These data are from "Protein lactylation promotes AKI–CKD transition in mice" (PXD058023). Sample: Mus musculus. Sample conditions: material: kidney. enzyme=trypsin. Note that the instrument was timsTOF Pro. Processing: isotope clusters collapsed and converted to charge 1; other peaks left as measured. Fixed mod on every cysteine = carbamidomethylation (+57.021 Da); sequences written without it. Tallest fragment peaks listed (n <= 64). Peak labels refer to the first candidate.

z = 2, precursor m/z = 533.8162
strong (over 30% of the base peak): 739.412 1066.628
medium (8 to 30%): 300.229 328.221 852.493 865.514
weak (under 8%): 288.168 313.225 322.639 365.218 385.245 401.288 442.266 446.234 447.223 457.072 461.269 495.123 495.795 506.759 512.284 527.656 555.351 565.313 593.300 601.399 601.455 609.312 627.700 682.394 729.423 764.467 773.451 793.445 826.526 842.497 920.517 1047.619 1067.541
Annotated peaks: 300.229 = a2; 328.221 = b2; 365.218 = y3; 385.245 = b3; 442.266 = b4; 512.284 = y4; 555.351 = b5; 682.394 = y6; 739.412 = y7; 773.451 = b7; 852.493 = y8; 920.517 = b8; 1066.628 = precursor
Peptide: K(hib)IGGIFAFK (highly likely)
Modifications: hydroxyisobutyrylation on K1; Formula: C53H83N11O12; Theoretical neutral mass: 1065.6223 Da; Mass error: -4.1 ppm; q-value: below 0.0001; Observed mass: 1065.618 Da; Order taken from the database: none